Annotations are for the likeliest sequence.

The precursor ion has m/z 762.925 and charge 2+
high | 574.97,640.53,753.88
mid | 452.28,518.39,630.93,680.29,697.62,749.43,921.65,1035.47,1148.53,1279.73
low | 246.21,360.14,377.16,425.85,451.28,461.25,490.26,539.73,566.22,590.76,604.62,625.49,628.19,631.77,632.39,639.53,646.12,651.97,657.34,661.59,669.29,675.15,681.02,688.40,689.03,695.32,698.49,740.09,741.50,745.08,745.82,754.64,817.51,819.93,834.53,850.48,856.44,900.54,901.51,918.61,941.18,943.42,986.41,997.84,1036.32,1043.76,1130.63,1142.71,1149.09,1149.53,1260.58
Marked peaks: 246.21 is y2; 377.16 is y3; 490.26 is y4; 452.28 is b1; 749.43 is b4; 850.48 is b5; 921.65 is b6; 1035.47 is b7; 1148.53 is b8; 1279.73 is b9; 360.14 is y3-NH3; 657.34 is y6-H2O; 1130.63 is b8-H2O; 753.88 is prec-H2O²⁺; 1036.32 is b7 isotope
Plausible peptides:
1. (tmtpro)-FSPLTANLMNL: 0.99
Chemical formula: C63[13C]7H114N14[15N]2O19S | Bond coverage: 7 of 10 | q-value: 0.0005 | Protein: ATP synthase peripheral stalk subunit OSCP, mitochondrial (Atp5po, Q9DB20) | Measured neutral mass: 1523.835 Da | Cleavage: one end was not made by the enzyme | Residues whose order the peaks leave open: S2-L4, N10-L11

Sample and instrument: Derived from Mus musculus. Protease for the digest: trypsin. Mass spectrometer Orbitrap Eclipse, fragmentation CID. Fragment masses are of low resolution, good to about 0.5 m/z.